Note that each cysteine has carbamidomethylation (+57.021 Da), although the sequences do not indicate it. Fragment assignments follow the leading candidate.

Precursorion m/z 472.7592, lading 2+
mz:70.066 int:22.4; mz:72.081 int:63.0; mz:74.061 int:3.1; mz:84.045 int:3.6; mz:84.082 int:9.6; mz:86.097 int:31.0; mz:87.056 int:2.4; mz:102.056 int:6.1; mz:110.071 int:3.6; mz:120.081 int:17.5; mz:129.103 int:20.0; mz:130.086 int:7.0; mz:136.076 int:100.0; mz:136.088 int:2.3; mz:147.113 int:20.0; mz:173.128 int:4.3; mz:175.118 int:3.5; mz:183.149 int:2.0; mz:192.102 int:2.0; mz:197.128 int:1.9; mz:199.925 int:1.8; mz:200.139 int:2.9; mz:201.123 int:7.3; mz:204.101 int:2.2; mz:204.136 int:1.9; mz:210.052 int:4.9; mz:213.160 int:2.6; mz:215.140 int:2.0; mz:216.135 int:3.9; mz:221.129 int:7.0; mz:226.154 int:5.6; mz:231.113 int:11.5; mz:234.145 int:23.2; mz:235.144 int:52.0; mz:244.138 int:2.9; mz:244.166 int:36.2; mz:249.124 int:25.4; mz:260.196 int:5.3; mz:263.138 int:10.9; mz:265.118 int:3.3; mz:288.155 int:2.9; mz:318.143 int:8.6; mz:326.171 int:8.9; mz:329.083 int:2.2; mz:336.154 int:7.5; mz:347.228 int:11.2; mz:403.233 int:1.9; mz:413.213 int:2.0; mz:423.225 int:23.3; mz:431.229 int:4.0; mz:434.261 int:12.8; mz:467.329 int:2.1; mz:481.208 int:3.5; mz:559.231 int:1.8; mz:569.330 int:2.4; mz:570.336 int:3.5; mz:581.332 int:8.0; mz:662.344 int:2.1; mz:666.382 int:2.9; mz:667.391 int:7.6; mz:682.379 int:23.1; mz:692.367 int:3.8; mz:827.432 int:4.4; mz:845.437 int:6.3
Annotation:
ion	m/z
y1+	147.113
y2+	234.145
y3+	347.228
y4+	434.261
y5+	581.332
y6+	682.379
y7+	845.437
y7++	423.225
b2+	263.138
y1-H2O+	129.103
y1-NH3+	130.086
y2-H2O+	216.135
y7-H2O+	827.432
a2+	235.144
SL-CO internal	173.128
SL internal	201.123
TF-CO internal	221.129
TF-H2O internal	231.113
TF internal	249.124
YT internal	265.118
SLS internal	288.155
TFS-H2O internal	318.143
TFS internal	336.154
V immonium	72.081
T immonium	74.061
K-NH3 immonium	84.082
L/I immonium	86.097
F immonium	120.081
Y immonium	136.076
First choice: VYTFSLSK
P(correct): 99%
Other candidates: n/a
Mods: none | Calculated monoisotopic mass: 943.5015 Da | Precursor mass error: +2.5 ppm | Explained intensity: 76% | Bonds covered: 7 of 7 | From protein: MARVEL domain-containing protein (sph-1, O44511) | Location: 61-68 | Residues whose order the peaks leave open: none

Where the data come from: Organisms in this study: Caenorhabditis elegans and Homo sapiens. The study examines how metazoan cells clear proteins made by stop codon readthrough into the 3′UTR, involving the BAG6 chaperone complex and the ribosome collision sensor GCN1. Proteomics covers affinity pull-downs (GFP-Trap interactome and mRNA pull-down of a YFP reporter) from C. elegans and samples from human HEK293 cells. Protease used: trypsin. MS2 spectra: HCD, acquired on Q Exactive HF.